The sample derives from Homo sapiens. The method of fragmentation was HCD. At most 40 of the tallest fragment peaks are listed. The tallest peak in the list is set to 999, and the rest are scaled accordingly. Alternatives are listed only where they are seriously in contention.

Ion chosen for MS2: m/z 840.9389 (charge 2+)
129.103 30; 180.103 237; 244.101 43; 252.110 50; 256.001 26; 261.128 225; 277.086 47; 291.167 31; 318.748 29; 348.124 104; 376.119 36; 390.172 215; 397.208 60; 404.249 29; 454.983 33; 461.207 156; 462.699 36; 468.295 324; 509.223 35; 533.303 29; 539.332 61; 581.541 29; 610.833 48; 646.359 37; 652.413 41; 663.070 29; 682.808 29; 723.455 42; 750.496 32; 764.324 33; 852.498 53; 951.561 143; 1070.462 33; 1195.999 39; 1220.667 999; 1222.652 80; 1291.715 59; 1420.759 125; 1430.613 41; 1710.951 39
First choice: LM[Oxidation]EAPGDVEALAPPVR (prob. 99%)
PTMs: oxidation on M2 | Monoisotopic mass: 1679.8553 Da | Share of listed intensity explained: 73% | Cleavages seen: 9 of 15 | From protein: Adhesion G protein-coupled receptor E5 (ADGRE5, P48960) | Taxon: Homo sapiens | Precursor neutral mass: 1679.863 Da | Residues the ladder does not order: L1-M2, P5-D7, P13-R16
Peak annotations: 468.295 y4, 539.332 y5, 652.413 y6, 723.455 y7, 852.498 y8, 951.561 y9, 1220.667 y12, 610.833 y12++, 1291.715 y13, 646.359 y13++, 1420.759 y14, 261.128 b2, 390.172 b3, 461.207 b4, 397.208 b4-CH4SO, 277.086 internal-M[Oxidation]E, 348.124 internal-M[Oxidation]EA